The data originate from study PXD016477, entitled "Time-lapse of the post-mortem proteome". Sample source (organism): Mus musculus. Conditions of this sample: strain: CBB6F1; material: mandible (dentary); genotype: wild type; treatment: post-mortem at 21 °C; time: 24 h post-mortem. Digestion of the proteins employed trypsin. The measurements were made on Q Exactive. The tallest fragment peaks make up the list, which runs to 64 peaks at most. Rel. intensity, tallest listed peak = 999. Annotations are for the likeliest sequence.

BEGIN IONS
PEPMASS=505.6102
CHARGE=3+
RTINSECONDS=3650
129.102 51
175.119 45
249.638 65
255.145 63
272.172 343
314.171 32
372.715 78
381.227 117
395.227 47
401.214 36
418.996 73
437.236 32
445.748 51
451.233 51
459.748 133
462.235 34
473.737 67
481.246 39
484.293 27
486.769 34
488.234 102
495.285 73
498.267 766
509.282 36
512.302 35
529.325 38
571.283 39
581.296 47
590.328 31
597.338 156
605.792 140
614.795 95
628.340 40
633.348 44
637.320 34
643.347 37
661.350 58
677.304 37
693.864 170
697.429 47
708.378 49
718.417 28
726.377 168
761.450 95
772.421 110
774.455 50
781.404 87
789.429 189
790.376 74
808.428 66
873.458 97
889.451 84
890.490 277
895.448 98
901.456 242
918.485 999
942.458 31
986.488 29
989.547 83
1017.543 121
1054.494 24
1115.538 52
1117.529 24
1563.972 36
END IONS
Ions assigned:
m/z 918.485: b7
m/z 498.267: y4
m/z 272.172: y2
m/z 890.490: a7
m/z 901.456: b7-NH3
m/z 693.864: y11++
m/z 726.377: y6
m/z 597.338: y5
m/z 459.748: b7++
m/z 1017.543: b8
m/z 772.421: b6-NH3
m/z 889.451: y7
m/z 249.638: y4++
m/z 255.145: y2-NH3
m/z 451.233: b7-NH3++
m/z 708.378: y6-H2O
m/z 395.227: b6++
m/z 175.119: y1
m/z 481.246: y4-NH3
m/z 529.325: b4
m/z 401.214: y3
m/z 509.282: b8++
m/z 512.302: b4-NH3
m/z 637.320: y10++
m/z 986.488: y8
m/z 1117.529: y9
Peptide candidates:
* KLRMPYEVPEPR (almost certain)
Elemental formula: C68H111N19O18S
Error: +0.8 ppm
Matched intensity: 63%
From protein: Titin (Ttn, A2ASS6)
Precursor neutral mass: 1513.809 Da
Residues the ladder does not order: none